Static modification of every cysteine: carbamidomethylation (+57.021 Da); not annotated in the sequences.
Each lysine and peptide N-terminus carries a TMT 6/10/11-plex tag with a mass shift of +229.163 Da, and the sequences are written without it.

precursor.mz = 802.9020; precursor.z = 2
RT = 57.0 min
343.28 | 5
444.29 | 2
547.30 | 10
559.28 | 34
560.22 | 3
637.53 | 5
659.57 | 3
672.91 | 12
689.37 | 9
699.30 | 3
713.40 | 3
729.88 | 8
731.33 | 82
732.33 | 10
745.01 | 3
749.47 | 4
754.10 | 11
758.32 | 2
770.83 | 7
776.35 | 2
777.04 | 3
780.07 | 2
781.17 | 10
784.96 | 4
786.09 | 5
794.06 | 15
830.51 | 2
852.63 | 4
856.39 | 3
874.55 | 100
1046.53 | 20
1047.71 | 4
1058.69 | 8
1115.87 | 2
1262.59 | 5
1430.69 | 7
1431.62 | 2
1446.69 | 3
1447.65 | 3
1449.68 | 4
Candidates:
* LTDGDPTEGVTDR 99%
Modifications: only the fixed ones
Calculated monoisotopic mass: 1603.7892 Da
Mass error: +0.1 ppm
Protein: Inter-alpha-trypsin inhibitor heavy chain H1 (ITIH1, P19827)
Location: 401-413
Protein's organism: Homo sapiens
Measured neutral mass: 1603.789 Da
Peak annotations:
* 343.28 = b1
* 444.29 = b2
* 547.30 = y5
* 559.28 = b3
* 560.22 = b3 iso1
* 713.40 = b5-H2O
* 731.33 = b5
* 732.33 = b5 iso1
* 794.06 = precursor-H2O++
* 856.39 = y8-H2O
* 874.55 = y8
* 1046.53 = y10
* 1047.71 = y10 iso1
* 1058.69 = b8
* 1262.59 = y12
* 1430.69 = b12
* 1431.62 = b12 iso1

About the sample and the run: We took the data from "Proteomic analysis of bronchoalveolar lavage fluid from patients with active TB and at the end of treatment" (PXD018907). The sample under study is from Homo sapiens. Sample conditions: material: bronchoalveolar lavage fluid supernatant; mixed groups: active TB pretreatment and end of treatment in one TMT set; extract: albumin and IgG depleted, C18 StageTip fractionated peptides; fraction: fraction 2. Peptides were generated by digestion with trypsin. Instrument: Orbitrap Fusion Lumos (fragmentation by CID). Expect fragment mass errors of up to 0.5 m/z.